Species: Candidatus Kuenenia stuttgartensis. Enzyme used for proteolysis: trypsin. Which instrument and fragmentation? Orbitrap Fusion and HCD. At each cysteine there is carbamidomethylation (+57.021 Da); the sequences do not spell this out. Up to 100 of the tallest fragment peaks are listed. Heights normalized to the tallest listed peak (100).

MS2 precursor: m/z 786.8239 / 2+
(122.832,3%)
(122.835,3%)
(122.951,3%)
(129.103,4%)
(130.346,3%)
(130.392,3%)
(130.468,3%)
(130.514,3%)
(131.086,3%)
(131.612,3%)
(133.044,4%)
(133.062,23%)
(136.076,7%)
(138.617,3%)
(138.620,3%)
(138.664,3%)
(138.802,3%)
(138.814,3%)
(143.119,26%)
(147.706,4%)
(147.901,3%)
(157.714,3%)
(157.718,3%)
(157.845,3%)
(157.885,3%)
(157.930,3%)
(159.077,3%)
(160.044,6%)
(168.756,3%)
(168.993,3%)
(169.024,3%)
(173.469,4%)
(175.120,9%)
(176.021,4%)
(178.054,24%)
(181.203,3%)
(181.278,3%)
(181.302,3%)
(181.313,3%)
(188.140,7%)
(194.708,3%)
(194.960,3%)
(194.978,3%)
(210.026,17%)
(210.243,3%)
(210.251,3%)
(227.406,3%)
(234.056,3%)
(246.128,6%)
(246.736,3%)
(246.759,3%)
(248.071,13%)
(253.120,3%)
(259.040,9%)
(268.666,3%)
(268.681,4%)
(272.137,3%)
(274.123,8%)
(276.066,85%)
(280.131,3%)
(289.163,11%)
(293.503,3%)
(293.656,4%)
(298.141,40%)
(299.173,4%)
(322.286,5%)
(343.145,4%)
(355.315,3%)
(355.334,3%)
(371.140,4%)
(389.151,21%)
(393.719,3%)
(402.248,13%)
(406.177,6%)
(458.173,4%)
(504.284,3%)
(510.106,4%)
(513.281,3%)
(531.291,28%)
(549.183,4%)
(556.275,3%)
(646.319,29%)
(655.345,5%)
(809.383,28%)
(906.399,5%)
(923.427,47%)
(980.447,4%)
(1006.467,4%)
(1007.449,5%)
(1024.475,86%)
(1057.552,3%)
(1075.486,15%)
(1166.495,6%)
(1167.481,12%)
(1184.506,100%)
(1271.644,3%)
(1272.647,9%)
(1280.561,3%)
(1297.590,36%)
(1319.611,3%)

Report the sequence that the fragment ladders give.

At charge 2+, a precursor m/z of 786.8239 gives a neutral mass of 1571.633 Da.

y-ion ladder, read starting at the C-terminus, from H2O plus a proton (19.018):
y1 175.120: +156.102 = R
y2 289.163: +114.043 = N
y3 402.248: +113.085 = L/I
y4 531.291: +129.043 = E
y5 646.319: +115.028 = D
y6 809.383: +163.064 = Y
y7 923.427: +114.044 = N
y8 1024.475: +101.048 = T
y9 1184.506: +160.031 = C(+57.02)
y10 1297.590: +113.084 = L/I
From the last y ion to the intact peptide (MH+): 275.05 = a gap that fits C(+57.02) + D (order open)

b series, reading in from the N-terminus, initial value a proton (1.007):
b2 276.066: +275.059 = a gap that fits C(+57.02) + D (order open)
b3 389.151: +113.085 = L/I
b4 549.183: +160.032 = C(+57.02)

Putting the steps together: [275.059]LCTNYDELNR. This is not a full sequence. L stands for leucine or isoleucine, which have the same mass.

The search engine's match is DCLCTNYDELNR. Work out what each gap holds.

Gap 275.059 -> DC(cam) (275.058)
Total: 1571.634 Da calculated, 1571.633 Da from the precursor.

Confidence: 0.99
Peak assignments: 133.044: imm C(cam); 136.076: imm Y; 175.120: y1; 246.128: int. CL-CO; 248.071: a2; 272.137: y2-NH3; 274.123: int. CL; 276.066: b2; 289.163: y2; 371.140: b3-H2O; 389.151: b3; 402.248: y3; 513.281: y4-H2O; 531.291: y4; 549.183: b4; 646.319: y5; 809.383: y6; 906.399: y7-NH3; 923.427: y7; 1006.467: y8-H2O; 1007.449: y8-NH3; 1024.475: y8; 1166.495: y9-H2O; 1167.481: y9-NH3; 1184.506: y9; 1280.561: y10-NH3; 1297.590: y10